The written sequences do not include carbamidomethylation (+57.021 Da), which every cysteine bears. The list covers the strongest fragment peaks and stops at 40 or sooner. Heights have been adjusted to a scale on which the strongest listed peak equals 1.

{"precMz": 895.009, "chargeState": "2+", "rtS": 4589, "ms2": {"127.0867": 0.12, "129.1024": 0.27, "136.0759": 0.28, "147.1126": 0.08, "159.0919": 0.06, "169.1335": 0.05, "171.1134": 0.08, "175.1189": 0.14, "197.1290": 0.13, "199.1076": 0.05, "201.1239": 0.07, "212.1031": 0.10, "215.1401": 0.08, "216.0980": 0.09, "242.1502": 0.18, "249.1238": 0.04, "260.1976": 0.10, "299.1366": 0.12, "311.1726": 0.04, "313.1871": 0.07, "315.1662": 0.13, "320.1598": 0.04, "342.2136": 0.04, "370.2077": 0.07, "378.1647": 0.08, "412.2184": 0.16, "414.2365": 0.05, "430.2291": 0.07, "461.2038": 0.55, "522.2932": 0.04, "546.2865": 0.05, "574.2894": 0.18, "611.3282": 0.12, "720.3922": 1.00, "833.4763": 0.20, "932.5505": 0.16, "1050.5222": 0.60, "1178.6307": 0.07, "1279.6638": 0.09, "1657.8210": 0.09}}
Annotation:
147.11,y1+
260.20,y2+
522.29,y4+
720.39,y6+
833.48,y7+
932.55,y8+
201.12,b2+
430.23,b4+
129.10,y1-H2O+
311.17,b3-H2O+
412.22,b4-H2O+
313.19,internal NVV
315.17,internal TNV
414.24,internal TNVV
461.20,internal PTFD
574.29,internal PTFDI
Top candidate: LSQTLTNVVIPTFDIK - confident, 99%
PTMs: none
Calculated monoisotopic mass: 1788.0033 Da
Intensity explained: 53%
Stretches of unproven order: L1-S2, Q3-T4, L5-V8, P11-T12, F13-D14

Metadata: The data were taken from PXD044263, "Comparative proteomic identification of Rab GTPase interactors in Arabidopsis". Sample species: Arabidopsis thaliana. Liquid-grown seedling roots treated with NAA; DTSSP crosslinking, microsome solubilisation in CHAPS, anti-GFP magnetic bead co-IP; short SDS-PAGE, in-gel trypsin digestion; C18 nanoLC 60 min gradient, Q Exactive HF, top-12 HCD. Conditions of this sample: strain: Col-0; material: roots; treatment: naphthyl acetic acid; dose: 5 µM; time: 3 days after treatment (17 days growth); medium: 0.3x Murashige and Skoog, 1% sucrose, liquid; extract: anti-GFP co-immunoprecipitation of crosslinked microsomes. Proteolysis: trypsin.